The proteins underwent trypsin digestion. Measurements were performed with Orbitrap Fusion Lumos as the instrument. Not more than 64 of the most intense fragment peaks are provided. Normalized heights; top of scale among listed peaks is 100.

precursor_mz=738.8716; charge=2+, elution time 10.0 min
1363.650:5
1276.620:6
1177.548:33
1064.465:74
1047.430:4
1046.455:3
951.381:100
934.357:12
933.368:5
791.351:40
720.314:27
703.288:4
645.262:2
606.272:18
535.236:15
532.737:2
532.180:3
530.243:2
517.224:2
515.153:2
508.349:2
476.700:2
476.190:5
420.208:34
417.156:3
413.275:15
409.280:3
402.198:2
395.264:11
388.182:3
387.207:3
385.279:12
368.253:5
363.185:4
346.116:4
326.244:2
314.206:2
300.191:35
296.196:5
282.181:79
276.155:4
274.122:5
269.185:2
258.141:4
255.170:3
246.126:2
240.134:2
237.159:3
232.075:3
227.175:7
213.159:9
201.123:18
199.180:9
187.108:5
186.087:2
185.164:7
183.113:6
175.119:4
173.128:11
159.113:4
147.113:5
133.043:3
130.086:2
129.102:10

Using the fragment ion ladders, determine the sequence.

With a charge of 2+, the precursor at m/z 738.8716 amounts to 1475.729 Da as a neutral molecule.

y-ion ladder, read starting at the C-terminus, from H2O plus a proton (19.018):
y1 147.113: +128.095 = K
y2 276.155: +129.042 = E
y3 363.185: +87.030 = S
y4 420.208: +57.023 = G
y5 535.236: +115.028 = D
y6 606.272: +71.036 = A
y7 720.314: +114.042 = N
y8 791.351: +71.037 = A
y9 951.381: +160.030 = C(+57.02)
y10 1064.465: +113.084 = L/I
y11 1177.548: +113.083 = L/I
y12 1276.620: +99.072 = V
y13 1363.650: +87.030 = S
From the last y ion to the whole peptide (MH+): 113.09 = L/I

The b series is read from the N-terminus and starts from a proton (1.007):
b2 201.123: +200.116 = a gap that may be L/I + S, or T + V (this step gives no order)
b3 300.191: +99.068 = V
b4 413.275: +113.084 = L/I

The spectrum is assigned to LSVLLC[+57.0215]ANADGSEK, calculated mass 1475.729 Da. These steps cannot tell L from I.

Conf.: high
Identified fragments:
147.113	y_1
276.155	y_2
363.185	y_3
420.208	y_4
535.236	y_5
606.272	y_6
720.314	y_7
791.351	y_8
951.381	y_9
476.190	y_9^2
1064.465	y_10
532.737	y_10^2
1177.548	y_11
1276.620	y_12
1363.650	y_13
201.123	b_2
300.191	b_3
413.275	b_4
129.102	y_1-18
130.086	y_1-17
258.141	y_2-18
402.198	y_4-18
517.224	y_5-18
703.288	y_7-17
933.368	y_9-18
934.357	y_9-17
1046.455	y_10-18
1047.430	y_10-17
183.113	b_2-18
282.181	b_3-18
395.264	b_4-18
508.349	b_5-18
173.128	a_2
385.279	a_4
159.113	internal SV-28
185.164	internal VL-28
186.087	internal AN
187.108	internal SV
199.180	internal LL-28
213.159	internal VL
227.175	internal LL
232.075	internal C[+57.0215]A
246.126	internal LC[+57.0215]-28
274.122	internal LC[+57.0215]
326.244	internal VLL
346.116	internal C[+57.0215]AN
387.207	internal LLC[+57.0215]
417.156	internal C[+57.0215]ANA
133.043	immonium C(cam)